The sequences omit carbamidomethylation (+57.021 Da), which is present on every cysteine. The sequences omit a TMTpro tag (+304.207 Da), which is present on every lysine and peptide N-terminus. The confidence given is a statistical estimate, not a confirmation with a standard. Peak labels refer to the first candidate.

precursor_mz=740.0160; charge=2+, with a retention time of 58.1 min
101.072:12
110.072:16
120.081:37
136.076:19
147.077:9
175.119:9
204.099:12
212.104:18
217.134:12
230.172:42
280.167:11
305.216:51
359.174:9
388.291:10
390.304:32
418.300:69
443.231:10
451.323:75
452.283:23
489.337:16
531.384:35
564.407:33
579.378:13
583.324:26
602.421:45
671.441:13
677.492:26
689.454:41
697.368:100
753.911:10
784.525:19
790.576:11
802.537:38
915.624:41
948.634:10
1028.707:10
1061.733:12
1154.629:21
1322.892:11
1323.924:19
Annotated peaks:
| m/z | ion |
|---|---|
| 451.323 | y1 |
| 564.407 | y2 |
| 677.492 | y3 |
| 790.576 | y4 |
| 1061.733 | y7 |
| 418.300 | b1 |
| 531.384 | b2 |
| 602.421 | b3 |
| 689.454 | b4 |
| 802.537 | b5 |
| 915.624 | b6 |
| 1028.707 | b7 |
| 671.441 | b4-H2O |
| 784.525 | b5-H2O |
| 390.304 | a1 |
| 305.216 | tag ion |
Ranking:
* LLASLLIK (0.50)
* LLASILLK (0.50)
Leucine and isoleucine cannot be told apart here.
Observed mass: 1478.017 Da

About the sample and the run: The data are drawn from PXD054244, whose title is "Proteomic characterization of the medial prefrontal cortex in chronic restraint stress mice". The sample was obtained from Mus musculus. Recorded for this sample: material: medial prefrontal cortex. Enzymatic digestion was performed using trypsin. Mass spectrometer: Orbitrap Fusion Lumos.